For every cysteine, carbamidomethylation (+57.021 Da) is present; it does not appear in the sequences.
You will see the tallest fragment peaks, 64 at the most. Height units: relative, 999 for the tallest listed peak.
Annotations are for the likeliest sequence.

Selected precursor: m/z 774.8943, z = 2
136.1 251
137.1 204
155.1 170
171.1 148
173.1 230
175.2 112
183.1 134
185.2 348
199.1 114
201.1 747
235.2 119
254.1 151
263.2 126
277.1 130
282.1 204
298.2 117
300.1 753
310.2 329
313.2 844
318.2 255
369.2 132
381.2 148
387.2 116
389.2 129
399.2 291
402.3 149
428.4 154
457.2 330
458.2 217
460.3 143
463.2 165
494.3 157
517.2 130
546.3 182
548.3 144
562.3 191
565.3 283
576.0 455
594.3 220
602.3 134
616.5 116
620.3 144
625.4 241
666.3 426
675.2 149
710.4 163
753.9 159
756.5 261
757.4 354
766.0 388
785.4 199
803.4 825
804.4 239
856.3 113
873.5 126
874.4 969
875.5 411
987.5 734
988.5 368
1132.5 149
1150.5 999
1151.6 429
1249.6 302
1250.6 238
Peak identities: y1 = 185.2, y3 = 313.2, y5 = 565.3, y6 = 666.3, y7 = 803.4, y7^2+ = 402.3, y8 = 874.4, y9 = 987.5, y9^2+ = 494.3, y10 = 1150.5, y10^2+ = 576.0, y11 = 1249.6, y11^2+ = 625.4, y13^2+ = 710.4, b2 = 201.1, b3 = 300.1, b4 = 399.2, b5 = 562.3, y5-17 = 548.3, y7-18 = 785.4, y10-18 = 1132.5, b2-18 = 183.1, b3-18 = 282.1, b4-18 = 381.2, a2 = 173.1, precursor-18^2+ = 766.0, imm. Y = 136.1, y7 iso1 = 804.4, y8 iso1 = 875.5, y9 iso1 = 988.5, y10 iso1 = 1151.6, y11 iso1 = 1250.6
Plausible peptides:
#1 EAVVYLAHTHDGAR(+10) [very high]
Monoisotopic mass: 1547.7720 Da
Explained intensity: 69%
Cleavages seen: 11 of 13
Protein: Pumilio homolog 3 (PUM3, Q15397)
Taxon: Homo sapiens
Residues the ladder does not order: H10-D11, G12-A13

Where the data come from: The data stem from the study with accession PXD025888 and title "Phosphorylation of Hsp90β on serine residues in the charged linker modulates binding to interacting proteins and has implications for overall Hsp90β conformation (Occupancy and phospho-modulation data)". Source species: Homo sapiens. Acquisition instrument: Orbitrap Fusion. Fragment masses are of low resolution, good to about 0.5 m/z.